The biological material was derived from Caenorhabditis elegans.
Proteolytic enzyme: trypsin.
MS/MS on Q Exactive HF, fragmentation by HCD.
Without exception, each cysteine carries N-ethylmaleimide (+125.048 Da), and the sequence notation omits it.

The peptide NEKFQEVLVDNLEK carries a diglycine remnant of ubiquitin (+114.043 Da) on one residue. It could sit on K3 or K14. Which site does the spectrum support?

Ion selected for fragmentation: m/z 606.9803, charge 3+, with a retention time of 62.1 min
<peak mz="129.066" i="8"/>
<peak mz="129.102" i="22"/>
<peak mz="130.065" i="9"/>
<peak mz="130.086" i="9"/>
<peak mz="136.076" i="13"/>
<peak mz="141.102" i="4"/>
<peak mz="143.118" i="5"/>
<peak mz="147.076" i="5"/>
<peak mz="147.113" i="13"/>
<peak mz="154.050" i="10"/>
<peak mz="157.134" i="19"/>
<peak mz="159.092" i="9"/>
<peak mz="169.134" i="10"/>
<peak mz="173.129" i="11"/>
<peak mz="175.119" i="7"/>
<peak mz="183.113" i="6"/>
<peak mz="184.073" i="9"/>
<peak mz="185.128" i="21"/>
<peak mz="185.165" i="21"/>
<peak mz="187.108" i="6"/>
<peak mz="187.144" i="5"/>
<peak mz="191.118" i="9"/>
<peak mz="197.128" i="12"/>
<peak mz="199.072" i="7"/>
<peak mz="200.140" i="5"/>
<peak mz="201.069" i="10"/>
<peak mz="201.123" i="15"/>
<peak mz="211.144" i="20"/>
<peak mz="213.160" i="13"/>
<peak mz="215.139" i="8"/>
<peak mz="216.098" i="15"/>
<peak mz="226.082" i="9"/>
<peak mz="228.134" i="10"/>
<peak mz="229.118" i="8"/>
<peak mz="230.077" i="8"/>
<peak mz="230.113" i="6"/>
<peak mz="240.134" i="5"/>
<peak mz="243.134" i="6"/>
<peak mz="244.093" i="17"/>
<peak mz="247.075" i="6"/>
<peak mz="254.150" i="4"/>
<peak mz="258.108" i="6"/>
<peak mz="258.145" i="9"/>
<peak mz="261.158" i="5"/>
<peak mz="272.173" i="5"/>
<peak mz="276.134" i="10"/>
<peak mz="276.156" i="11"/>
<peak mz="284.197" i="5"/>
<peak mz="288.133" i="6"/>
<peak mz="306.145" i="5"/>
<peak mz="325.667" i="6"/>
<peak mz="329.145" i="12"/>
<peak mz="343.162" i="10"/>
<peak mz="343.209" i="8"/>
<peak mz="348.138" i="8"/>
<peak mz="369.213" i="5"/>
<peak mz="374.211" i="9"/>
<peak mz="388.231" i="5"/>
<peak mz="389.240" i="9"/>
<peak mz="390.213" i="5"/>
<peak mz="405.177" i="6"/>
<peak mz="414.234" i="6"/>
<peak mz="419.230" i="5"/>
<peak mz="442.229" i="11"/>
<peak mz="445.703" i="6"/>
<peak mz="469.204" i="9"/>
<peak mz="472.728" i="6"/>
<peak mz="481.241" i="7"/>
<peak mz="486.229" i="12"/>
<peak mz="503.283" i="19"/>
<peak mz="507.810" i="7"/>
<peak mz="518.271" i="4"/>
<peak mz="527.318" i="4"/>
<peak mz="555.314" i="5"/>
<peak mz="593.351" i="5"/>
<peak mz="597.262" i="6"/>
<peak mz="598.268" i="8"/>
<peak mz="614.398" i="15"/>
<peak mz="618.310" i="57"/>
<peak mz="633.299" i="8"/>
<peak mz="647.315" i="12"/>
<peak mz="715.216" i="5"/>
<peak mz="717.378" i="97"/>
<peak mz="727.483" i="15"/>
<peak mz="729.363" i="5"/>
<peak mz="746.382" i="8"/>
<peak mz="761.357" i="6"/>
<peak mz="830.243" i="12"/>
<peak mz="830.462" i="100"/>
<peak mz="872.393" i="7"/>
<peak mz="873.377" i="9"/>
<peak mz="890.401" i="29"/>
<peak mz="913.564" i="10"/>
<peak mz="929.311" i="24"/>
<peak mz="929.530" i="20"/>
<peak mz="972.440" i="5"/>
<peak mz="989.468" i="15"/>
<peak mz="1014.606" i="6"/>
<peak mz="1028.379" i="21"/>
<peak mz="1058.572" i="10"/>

It is on K3, making the peptide NEK(gg)FQEVLVDNLEK. When tested against y5 at 618.310, y6 at 717.378 and y7 at 830.462, the placement at K3 holds and the placement at K14 does not.

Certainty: near certain
Assigned peaks: 147.113 y1, 276.156 y2, 389.240 y3, 503.283 y4, 618.310 y5, 717.378 y6, 830.462 y7, 929.530 y8, 1058.572 y9, 244.093 b2, 486.229 b3, 633.299 b4, 761.357 b5, 890.401 b6, 445.703 b6^2+, 989.468 b7, 129.102 y1-H2O, 130.086 y1-NH3, 258.145 y2-H2O, 226.082 b2-H2O, 469.204 b3-NH3, 872.393 b6-H2O, 873.377 b6-NH3, 972.440 b7-NH3, 216.098 a2, 185.165 internal VL-CO, 200.140 internal NL-CO, 201.123 internal EV-CO, 213.160 internal VL, 215.139 internal LE-CO, 228.134 internal NL, 229.118 internal EV, 230.077 internal DN, 230.113 internal QE-CO, 243.134 internal LE, 258.108 internal QE, 276.134 internal FQ, 329.145 internal VDN, 343.162 internal DNL, 390.213 internal K(gg)F, 405.177 internal FQE, 442.229 internal LVDN, 518.271 internal K(gg)FQ, 647.315 internal EK(gg)FQ